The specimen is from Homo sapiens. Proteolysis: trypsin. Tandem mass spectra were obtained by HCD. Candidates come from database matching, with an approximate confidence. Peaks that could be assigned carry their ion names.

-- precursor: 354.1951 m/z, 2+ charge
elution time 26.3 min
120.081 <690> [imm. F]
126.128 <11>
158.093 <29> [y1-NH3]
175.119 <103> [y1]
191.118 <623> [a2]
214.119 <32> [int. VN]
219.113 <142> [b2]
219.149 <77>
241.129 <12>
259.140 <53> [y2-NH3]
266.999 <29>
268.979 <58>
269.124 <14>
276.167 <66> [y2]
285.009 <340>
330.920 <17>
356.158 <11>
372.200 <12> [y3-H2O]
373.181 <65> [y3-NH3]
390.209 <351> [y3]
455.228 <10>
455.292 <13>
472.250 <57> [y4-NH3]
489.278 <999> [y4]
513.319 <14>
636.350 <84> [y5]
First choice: AFVNTR, probability 99%
Modifications: none | Molecular formula: C31H50N10O9 | Theoretical neutral mass: 706.3762 Da | Precursor mass error: -0.8 ppm | Intensity explained: 85% | Backbone bonds with an ion: 5 of 5 | Protein's organism: Homo sapiens | Observed mass: 706.376 Da